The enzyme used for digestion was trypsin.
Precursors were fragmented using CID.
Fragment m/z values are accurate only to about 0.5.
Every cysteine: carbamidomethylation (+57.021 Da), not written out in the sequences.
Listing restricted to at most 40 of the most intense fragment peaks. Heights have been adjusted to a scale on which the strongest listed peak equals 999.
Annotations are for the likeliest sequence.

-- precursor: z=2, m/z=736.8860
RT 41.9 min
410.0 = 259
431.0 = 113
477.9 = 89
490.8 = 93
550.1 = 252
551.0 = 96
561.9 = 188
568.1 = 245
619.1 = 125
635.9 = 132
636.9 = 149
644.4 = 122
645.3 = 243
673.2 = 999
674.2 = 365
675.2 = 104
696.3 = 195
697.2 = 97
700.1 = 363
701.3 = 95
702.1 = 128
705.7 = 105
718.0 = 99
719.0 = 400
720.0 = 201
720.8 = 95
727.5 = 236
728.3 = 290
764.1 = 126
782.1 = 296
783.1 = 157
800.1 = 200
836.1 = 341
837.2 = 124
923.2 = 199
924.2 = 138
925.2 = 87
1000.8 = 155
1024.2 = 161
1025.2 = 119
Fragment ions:
ion	m/z
b4-H2O	431.0
b5	550.1
b5 iso1	551.0
b6-H2O	619.1
y6	673.2
y6 iso1	674.2
parent-H2O++	727.5
b7-H2O	782.1
b7-H2O iso1	783.1
b7	800.1
y7	836.1
y7 iso1	837.2
y8	923.2
y8 iso1	924.2
y9	1024.2
y9 iso1	1025.2
Match: AITYTSYPSTLQK [secure]
Chemical formula: C67H105N15O22 | Precursor error: +1.1 ppm | Explained intensity: 49% | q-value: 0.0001 | Precursor neutral mass: 1471.757 Da